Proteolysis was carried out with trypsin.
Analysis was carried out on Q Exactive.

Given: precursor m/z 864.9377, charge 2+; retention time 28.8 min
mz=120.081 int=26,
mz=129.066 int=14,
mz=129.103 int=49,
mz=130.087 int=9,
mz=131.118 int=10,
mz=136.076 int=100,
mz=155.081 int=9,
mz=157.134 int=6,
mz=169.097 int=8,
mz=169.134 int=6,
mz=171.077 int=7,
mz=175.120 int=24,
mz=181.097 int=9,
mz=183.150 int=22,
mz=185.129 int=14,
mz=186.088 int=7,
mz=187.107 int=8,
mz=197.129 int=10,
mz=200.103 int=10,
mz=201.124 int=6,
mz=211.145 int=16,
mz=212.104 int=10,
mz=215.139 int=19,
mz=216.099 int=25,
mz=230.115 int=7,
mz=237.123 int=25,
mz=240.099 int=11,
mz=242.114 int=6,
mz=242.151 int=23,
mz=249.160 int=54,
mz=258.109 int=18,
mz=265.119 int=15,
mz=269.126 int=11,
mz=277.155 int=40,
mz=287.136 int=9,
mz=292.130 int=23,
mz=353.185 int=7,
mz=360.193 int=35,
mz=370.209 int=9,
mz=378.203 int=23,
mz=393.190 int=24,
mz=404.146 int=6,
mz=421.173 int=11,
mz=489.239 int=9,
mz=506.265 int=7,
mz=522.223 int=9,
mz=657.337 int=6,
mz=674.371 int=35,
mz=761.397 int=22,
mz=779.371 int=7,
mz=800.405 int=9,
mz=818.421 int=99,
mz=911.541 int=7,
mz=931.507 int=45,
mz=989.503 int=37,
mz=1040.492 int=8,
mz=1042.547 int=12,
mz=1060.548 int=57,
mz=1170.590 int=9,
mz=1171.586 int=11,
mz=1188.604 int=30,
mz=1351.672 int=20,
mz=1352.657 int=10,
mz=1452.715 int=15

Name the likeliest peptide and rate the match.
YLTYQEIGSPAIMSR
Estimated probability: 99%

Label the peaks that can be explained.
175.120 -> y1, 393.190 -> y3, 674.371 -> y6, 761.397 -> y7, 818.421 -> y8, 931.507 -> y9, 1060.548 -> y10, 1188.604 -> y11, 1351.672 -> y12, 1452.715 -> y13, 277.155 -> b2, 378.203 -> b3, 657.337 -> y6-NH3, 800.405 -> y8-H2O, 1042.547 -> y10-H2O, 1170.590 -> y11-H2O, 1171.586 -> y11-NH3, 360.193 -> b3-H2O, 249.160 -> a2, 157.134 -> internal AI-CO, 169.097 -> internal PA, 185.129 -> internal AI, 197.129 -> internal LT-H2O, 215.139 -> internal LT, 230.115 -> internal QE-CO, 237.123 -> internal TY-CO, 240.099 -> internal QE-H2O, 242.114 -> internal GSP, 258.109 -> internal QE, 265.119 -> internal TY, 292.130 -> internal YQ, 421.173 -> internal YQE, 506.265 -> internal LTYQ, 522.223 -> internal TYQE, 136.076 -> imm Y

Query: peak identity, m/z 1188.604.
Ion y11 is the peak at m/z 1188.604: the last 11 residues (QEIGSPAIMSR), charge 1+.

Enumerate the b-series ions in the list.
b2 and b3.

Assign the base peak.
m/z 136.076 is identified as imm Y, representing the immonium ion of tyrosine.